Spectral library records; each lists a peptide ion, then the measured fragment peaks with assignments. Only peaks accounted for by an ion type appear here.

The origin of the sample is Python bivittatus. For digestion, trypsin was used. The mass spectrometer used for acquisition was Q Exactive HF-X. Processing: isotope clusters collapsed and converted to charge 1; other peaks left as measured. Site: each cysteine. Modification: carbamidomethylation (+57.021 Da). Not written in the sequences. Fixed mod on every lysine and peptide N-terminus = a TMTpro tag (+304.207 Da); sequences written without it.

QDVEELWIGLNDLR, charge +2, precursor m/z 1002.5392
159.092 <9> imm. W
175.119 <25> y1+
271.176 <7> y2-NH3+
288.203 <100> y2+
305.214 <12> intact tag
433.273 <20> b1+
548.300 <42> b2+
647.368 <13> b3+
687.378 <19> y6+
776.410 <15> b4+
800.463 <6> y7+
905.452 <32> b5+
986.542 <7> y8+
1018.537 <41> b6+
1099.625 <20> y9+
1176.622 <6> a7+
1204.616 <21> b7+
1228.669 <18> y10+
1317.701 <13> b8+
How sure: confident, 99%

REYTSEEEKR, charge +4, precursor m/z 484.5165
112.087 <4> imm. R-NH3
136.076 <11> imm. Y
158.092 <3> y1-NH3+
175.119 <14> y1+
231.161 <3> b1++
295.683 <3> b2++
304.213 <19> y2++
573.332 <9> b2-NH3+
590.395 <2> y2-NH3+
591.818 <5> y7++
736.394 <3> b3-NH3+
736.463 <4> y3+
865.504 <7> y4+
941.499 <3> b5+
1042.548 <5> a6+
1070.543 <10> b6+
1081.580 <9> y6+
1199.586 <9> b7+
1300.630 <3> a8+
1328.627 <10> b8+
1345.689 <4> y8+
1474.735 <4> y9+
1935.041 <100> parent+
How sure: confident, 99%

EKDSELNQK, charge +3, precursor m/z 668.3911
305.214 <46> intact tag
434.257 <27> b1+
451.320 <100> y1+
562.350 <13> y2-NH3+
579.380 <22> y2+
662.722 <12> parent-NH3+++
693.421 <46> y3+
806.506 <29> y4+
981.586 <71> b3+
1022.580 <46> y6+
1068.620 <10> b4+
1137.607 <12> y7+
1169.666 <17> a5+
1197.661 <71> b5+
1282.752 <9> a6+
1310.744 <34> b6+
1424.786 <35> b7+
1569.913 <12> y8+
How sure: confident, 99%

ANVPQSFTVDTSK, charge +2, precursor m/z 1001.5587
226.119 <4> int(PQ)
305.214 <13> intact tag
313.151 <3> int(PQS)
348.257 <7> a1+
376.252 <27> b1+
451.320 <18> y1+
460.219 <2> int(PQSF)
462.300 <5> a2+
490.295 <70> b2+
538.352 <15> y2+
561.368 <47> a3+
589.363 <100> b3+
639.400 <38> y3+
754.427 <27> y4+
786.480 <2> a5+
814.474 <9> b5+
853.495 <11> y5+
901.507 <3> b6+
954.543 <15> y6+
1020.581 <2> a7+
1030.570 <2> b7-H2O+
1048.575 <5> b7+
1101.611 <9> y7+
1131.614 <2> b8-H2O+
1149.623 <7> b8+
1188.644 <14> y8+
1230.680 <3> b9-H2O+
1248.690 <5> b9+
1299.679 <2> y9-NH3+
1316.703 <3> y9+
1413.755 <73> y10+
1464.765 <2> b11+
1551.798 <2> b12+
How sure: confident, 99%

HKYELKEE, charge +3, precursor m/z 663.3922
110.072 <2> imm. H
305.214 <12> intact tag
414.278 <6> a1+
442.273 <13> b1+
709.405 <8> y3+
822.490 <9> y4+
874.575 <9> b2+
951.532 <6> y5+
1009.643 <2> a3+
1037.639 <6> b3+
1114.595 <9> y6+
1138.687 <3> a4+
1166.681 <14> b4+
1251.767 <2> a5+
1279.766 <7> b5+
1546.898 <10> y7+
1712.067 <4> b6+
1813.118 <2> a7+
1841.110 <6> b7+
1988.164 <100> parent+
How sure: confident, 99%

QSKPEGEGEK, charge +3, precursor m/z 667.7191
305.214 <37> intact tag
405.278 <8> a1+
433.274 <28> b1+
451.320 <31> y1+
520.305 <15> b2+
637.382 <31> y3+
766.426 <9> y4+
775.918 <14> b9++
823.447 <30> y5+
924.612 <17> a3+
952.495 <8> y6+
952.606 <50> b3+
1031.534 <8> y7-H2O+
1049.543 <100> y7+
1178.703 <35> b5+
1364.765 <26> b7+
1481.841 <9> y8+
1568.877 <30> y9+
How sure: confident, 99%